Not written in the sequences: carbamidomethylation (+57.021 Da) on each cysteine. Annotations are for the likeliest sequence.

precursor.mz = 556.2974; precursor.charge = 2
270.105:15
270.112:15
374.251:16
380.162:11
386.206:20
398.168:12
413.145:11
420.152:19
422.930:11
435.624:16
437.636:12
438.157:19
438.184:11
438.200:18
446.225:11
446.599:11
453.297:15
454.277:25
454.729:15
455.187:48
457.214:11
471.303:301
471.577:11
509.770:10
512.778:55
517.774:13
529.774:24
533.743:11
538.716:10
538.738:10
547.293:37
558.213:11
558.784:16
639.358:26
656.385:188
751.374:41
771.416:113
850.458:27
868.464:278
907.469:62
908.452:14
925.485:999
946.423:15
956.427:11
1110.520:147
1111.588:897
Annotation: 374.251: y3 +AKR, 471.303: y4 +P, 656.385: y6 +GQ, 771.416: y7 +D, 386.206: y7 2+, 868.464: y8 +P, 925.485: y9 +G, 512.778: y10 2+ +V, 454.277: y4-NH3, 639.358: y6-NH3, 850.458: y8-H2O, 907.469: y9-H2O, 908.452: y9-NH3, 454.729: y9-NH3 2+, 438.200: b5-H2O, 547.293: precursor-H2O 2+, 1111.588: precursor, 398.168: internal PDGQ
ID: SVGPDGQPAKR
ID confidence: 0.99
Lower-ranked matches: none found
Mods: none
Precursor mass error: +1.9 ppm
Backbone bonds with an ion: 7 of 10
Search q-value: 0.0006
Source protein: Glucose-6-phosphate isomerase (pgi, B8GY92)
Neutral mass: 1110.580 Da

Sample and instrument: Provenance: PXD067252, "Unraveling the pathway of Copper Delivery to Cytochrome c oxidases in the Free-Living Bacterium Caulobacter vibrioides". Derived from Caulobacter vibrioides NA1000. Proteins were proteolysed with trypsin. Recorded on timsTOF Pro.